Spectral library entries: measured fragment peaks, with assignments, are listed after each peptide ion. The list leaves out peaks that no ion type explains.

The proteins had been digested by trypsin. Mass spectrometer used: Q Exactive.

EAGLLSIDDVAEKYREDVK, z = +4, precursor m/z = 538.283
102.0556	16	a1
129.1030	53	y1-H2O
130.0868	29	y1-NH3
136.0764	11	imm Y
143.1182	38	internal-GL-CO
147.1130	43	y1
171.1133	14	internal-GL
173.0925	24	a2
173.1290	100	internal-LS-CO
183.0767	25	b2-H2O
183.1132	6	internal-LS-H2O
201.0877	7	b2
201.1243	27	internal-LS
229.1189	6	internal-ID
231.0618	15	internal-DD
246.1820	52	y2
258.1083	5	b3
316.1519	5	internal-SID
330.1301	15	internal-DDV
344.1469	11	internal-IDD
353.1833	15	b4-H2O
401.1690	6	internal-DDVA
431.1804	7	internal-SIDD
564.2391	6	internal-YRED
790.4026	8	y13²⁺
809.4202	24	y6
833.9193	14	y14²⁺
937.5143	14	y7
938.4963	9	y16-NH3²⁺
1066.5566	11	y8
1137.5957	49	y9
1351.7007	25	y11
1448.7019	13	y12-H2O
1466.7156	84	y12
Estimated probability: 99%

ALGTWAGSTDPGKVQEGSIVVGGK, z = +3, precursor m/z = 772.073
129.1026	39	y1-H2O
145.0603	2	internal-GS
147.1126	15	y1
157.1339	56	a2
159.0764	9	internal-GT
159.0916	44	imm W
185.1284	33	b2
186.1242	5	y2-H2O
204.1345	18	y2
213.1593	3	internal-IV
230.1296	4	internal-WA-CO
242.1501	9	b3
258.1232	4	internal-WA
260.1385	3	internal-TW-CO
261.1558	59	y3
270.1237	4	internal-TW-H2O
283.1762	25	internal-PGK
288.1339	6	internal-TW
325.1870	10	b4-H2O
327.1469	13	internal-GTW-H2O
343.1967	5	b4
345.1548	3	internal-GTW
360.2249	40	y4
382.2440	9	internal-PGKV
416.1929	3	internal-GTWA
459.2941	14	y5
511.2665	3	b5-H2O
582.3063	2	b6-H2O
659.4113	2	y7
716.4307	13	y8
845.4727	7	y9
956.5016	10	y10-NH3
973.5231	10	y10
1072.5957	21	y11
1354.7596	100	y14
1714.8929	10	y18
1785.9160	23	y19
Estimated probability: 99%

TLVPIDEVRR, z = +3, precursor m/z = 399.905
112.0875	4	imm R-NH3
175.1197	25	y1
183.1499	22	internal-PI-CO
187.1446	85	a2
197.1294	3	b2-H2O
211.1453	3	internal-PI
326.1716	6	internal-PID
430.2900	2	y3
455.2157	3	internal-PIDE
542.3066	3	y4-NH3
559.3338	19	y4
657.3334	13	y5-NH3
674.3622	11	y5
710.3873	2	internal-PIDEVR
770.4185	5	y6-NH3
787.4464	19	y6
867.4778	9	b8
884.4977	100	y7
983.5653	16	y8
Estimated probability: 99%

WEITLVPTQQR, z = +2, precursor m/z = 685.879
101.0718	5	imm Q
102.0555	3	imm E
158.0927	2	y1-NH3
159.0922	33	imm W
175.1198	15	y1
187.1446	9	internal-IT-CO
199.1089	2	internal-PT
215.1397	11	internal-IT
286.1526	5	y2-NH3
288.1351	19	a2
310.2134	6	internal-LVP
315.1718	2	y5²⁺
316.1302	49	b2
414.2102	2	y3-NH3
429.2127	3	b3
455.2249	2	internal-PTQQ
512.2554	5	b4-H2O
515.2589	2	y4-NH3
530.2609	4	b4
611.3246	2	y5-H2O
612.3128	20	y5-NH3
629.3383	100	y5
711.3710	2	y6-NH3
728.4055	34	y6
841.4905	22	y7
942.5380	49	y8
1038.6016	2	y9-NH3
1055.6248	33	y9
1184.6537	6	y10
Estimated probability: 99%

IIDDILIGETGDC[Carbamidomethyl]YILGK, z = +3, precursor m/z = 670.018
102.0556	27	imm E
129.1029	33	y1-H2O
130.0866	16	y1-NH3
133.0432	10	imm C(cam)
136.0764	29	imm Y
147.1130	23	y1
159.0769	17	internal-TG
171.1131	6	internal-IG
186.1240	9	y2-H2O
187.0719	21	internal-GE
187.1084	9	y2-NH3
199.1810	77	a2
201.1241	64	internal-ID-CO
204.1349	70	y2
227.1763	53	b2
229.1187	40	internal-ID
231.0623	11	internal-DD
274.1033	7	internal-TGD
276.0652	7	internal-DC[Carbamidomethyl]
296.1077	10	internal-C[Carbamidomethyl]Y-CO
317.2194	54	y3
324.1024	14	internal-C[Carbamidomethyl]Y
333.0865	14	internal-GDC[Carbamidomethyl]
340.2598	6	internal-ILI
342.2066	24	b3
344.1464	99	internal-IDD
429.2359	16	a4
430.3027	19	y4
437.1881	13	internal-C[Carbamidomethyl]YI
439.1298	7	internal-DC[Carbamidomethyl]Y
439.2198	10	b4-H2O
457.2310	100	b4
496.1496	7	internal-GDC[Carbamidomethyl]Y
542.3211	18	a5
552.3020	6	b5-H2O
570.3126	51	b5
593.3682	11	y5
683.3980	17	b6
753.4033	12	y6
868.4172	7	y7
925.4493	20	y8
1026.4844	8	y9
1194.5413	9	y11-H2O
1212.5483	17	y11
Estimated probability: 99%

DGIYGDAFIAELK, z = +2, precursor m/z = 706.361
120.0815	100	imm F
129.1028	59	y1-H2O
130.0867	26	y1-NH3
136.0761	91	imm Y
147.1131	34	y1
173.0559	11	b2
185.1285	6	internal-IA
201.0873	8	internal-AE
219.1126	8	internal-AF
233.1657	54	internal-FI-CO
244.0929	13	internal-GDA
258.1457	22	a3
260.1977	25	y2
261.1608	42	internal-FI
286.1407	29	b3
314.1717	11	internal-IAE
332.1976	8	internal-AFI
334.1401	7	internal-DAF
336.1198	17	internal-YGD
371.2300	21	y3-H2O
389.2419	7	y3
391.1620	11	internal-GDAF
460.2773	27	y4
573.3602	12	y5
720.4313	10	y6
791.4652	12	y7
963.5111	25	y9
1126.5785	13	y10
Estimated probability: 99%